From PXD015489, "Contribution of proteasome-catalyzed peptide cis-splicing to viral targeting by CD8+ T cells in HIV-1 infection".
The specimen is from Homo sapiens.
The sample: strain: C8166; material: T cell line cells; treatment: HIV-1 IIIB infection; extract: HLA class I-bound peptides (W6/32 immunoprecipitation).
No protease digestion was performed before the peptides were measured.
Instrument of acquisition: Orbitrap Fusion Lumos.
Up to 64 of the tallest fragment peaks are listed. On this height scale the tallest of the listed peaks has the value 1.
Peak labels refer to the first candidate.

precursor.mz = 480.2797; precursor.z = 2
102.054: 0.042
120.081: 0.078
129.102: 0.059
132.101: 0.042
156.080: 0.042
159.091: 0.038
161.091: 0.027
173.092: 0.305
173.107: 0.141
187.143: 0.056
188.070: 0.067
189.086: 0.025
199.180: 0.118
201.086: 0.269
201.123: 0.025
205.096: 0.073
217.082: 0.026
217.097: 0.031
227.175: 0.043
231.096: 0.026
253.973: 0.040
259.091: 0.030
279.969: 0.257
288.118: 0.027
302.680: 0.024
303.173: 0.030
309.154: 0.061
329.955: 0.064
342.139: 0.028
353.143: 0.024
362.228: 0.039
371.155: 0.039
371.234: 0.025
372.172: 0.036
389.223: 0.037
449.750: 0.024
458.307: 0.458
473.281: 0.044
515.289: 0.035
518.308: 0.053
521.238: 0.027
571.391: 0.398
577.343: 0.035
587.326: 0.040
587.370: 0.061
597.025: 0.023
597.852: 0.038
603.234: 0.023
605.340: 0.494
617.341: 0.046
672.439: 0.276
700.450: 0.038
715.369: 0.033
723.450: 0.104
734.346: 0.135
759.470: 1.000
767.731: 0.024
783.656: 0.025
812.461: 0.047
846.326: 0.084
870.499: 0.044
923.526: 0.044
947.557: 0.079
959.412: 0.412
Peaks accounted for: 102.054 is Imm-E, 132.101 is y1+, 161.091 is internal-ST-CO, 173.092 is a2+, 189.086 is internal-ST, 201.086 is b2+, 217.082 is internal-ES, 227.175 is y2-H2O+, 288.118 is b3+, 371.155 is b4-H2O+, 371.234 is y7-H2O++, 458.307 is y4+, 571.391 is y5+, 672.439 is y6+, 715.369 is b7+, 759.470 is y7+, 870.499 is y8-H2O+
Candidate: AESTLGRII [99%]
PTMs: none
Chemical formula: C41H74N12O14
Calculated monoisotopic mass: 958.5447 Da
Mass error: +0.1 ppm
Bonds covered: 6 of 8
From protein: Terminal nucleotidyltransferase 4A (TENT4A, Q5XG87)
Residues: 527-535
Species: Homo sapiens
Precursor neutral mass: 958.545 Da
Stretches of unproven order: A1-E2, G6-R7